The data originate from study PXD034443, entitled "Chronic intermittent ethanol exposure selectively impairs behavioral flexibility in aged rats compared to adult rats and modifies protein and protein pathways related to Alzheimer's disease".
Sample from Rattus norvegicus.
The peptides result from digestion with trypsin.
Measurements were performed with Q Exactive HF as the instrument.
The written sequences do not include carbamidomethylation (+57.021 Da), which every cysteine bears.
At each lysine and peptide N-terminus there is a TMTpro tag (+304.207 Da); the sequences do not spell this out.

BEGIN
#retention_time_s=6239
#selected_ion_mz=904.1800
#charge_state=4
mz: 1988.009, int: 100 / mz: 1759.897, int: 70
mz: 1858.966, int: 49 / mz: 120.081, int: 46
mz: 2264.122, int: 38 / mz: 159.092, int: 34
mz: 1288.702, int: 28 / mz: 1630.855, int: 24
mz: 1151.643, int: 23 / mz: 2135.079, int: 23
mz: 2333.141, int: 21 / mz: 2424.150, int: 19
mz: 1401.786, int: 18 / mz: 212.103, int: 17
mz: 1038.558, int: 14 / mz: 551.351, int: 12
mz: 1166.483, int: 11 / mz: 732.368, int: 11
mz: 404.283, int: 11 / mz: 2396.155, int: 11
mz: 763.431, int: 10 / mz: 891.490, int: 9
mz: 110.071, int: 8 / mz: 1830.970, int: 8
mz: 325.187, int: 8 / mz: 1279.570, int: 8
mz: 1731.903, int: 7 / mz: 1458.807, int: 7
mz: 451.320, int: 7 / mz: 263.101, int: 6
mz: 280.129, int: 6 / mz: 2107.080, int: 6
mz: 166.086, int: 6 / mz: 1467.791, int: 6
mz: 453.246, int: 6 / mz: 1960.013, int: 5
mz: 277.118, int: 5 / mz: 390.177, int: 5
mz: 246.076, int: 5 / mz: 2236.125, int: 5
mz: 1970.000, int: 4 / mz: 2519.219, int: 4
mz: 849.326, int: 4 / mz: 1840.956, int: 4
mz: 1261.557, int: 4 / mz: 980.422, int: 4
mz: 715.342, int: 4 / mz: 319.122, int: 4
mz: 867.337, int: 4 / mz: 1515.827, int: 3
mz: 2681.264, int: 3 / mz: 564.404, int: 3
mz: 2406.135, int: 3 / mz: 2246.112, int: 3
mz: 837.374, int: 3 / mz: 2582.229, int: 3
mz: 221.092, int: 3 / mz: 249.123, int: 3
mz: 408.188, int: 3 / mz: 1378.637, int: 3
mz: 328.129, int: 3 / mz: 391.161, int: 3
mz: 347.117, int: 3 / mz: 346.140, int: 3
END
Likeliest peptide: VFPDQFIHLGGDEVEFECWASNPNIQNF, secure
Formula: C159[13C]7H234N38[15N]2O49S
Monoisotopic mass: 3612.6945 Da
Error: -1.0 ppm
Share of listed intensity explained: 89%
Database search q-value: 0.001
Protein: Beta-hexosaminidase subunit beta (Hexb, Q6AXR4)
Location: 321-348
Taxon: Rattus norvegicus
Precursor neutral mass: 3612.691 Da
Order taken from the database: P3-D4, W19-A20, S21-N22, P23-I25
Fragment matches: immonium H at 110.071, immonium F at 120.081, immonium W at 159.092, y1 at 166.086, internal NP at 212.103, internal EF-CO at 249.123, y2-NH3 at 263.101, internal EF at 277.118, y2 at 280.129, internal CW-CO at 319.122, internal PNI at 325.187, internal CW at 347.117, y3-H2O at 390.177, y3-NH3 at 391.161, b1 at 404.283, y3 at 408.188, internal PNIQ at 453.246, b2 at 551.351, y6-NH3 at 715.342, y6 at 732.368, b4 at 763.431, b5 at 891.490, b6 at 1038.558, b7 at 1151.643, y22-H2O^2+ at 1279.570, b8 at 1288.702, b9 at 1401.786, b10 at 1458.807, b11 at 1515.827, b12 at 1630.855, a13 at 1731.903, b13 at 1759.897, a14 at 1830.970, b14-H2O at 1840.956, b14 at 1858.966, a15 at 1960.013, b15-H2O at 1970.000, b15 at 1988.009, a16 at 2107.080, b16 at 2135.079, a17 at 2236.125, b17-H2O at 2246.112, b17 at 2264.122, a18 at 2396.155, b18-H2O at 2406.135, b18 at 2424.150, b20 at 2681.264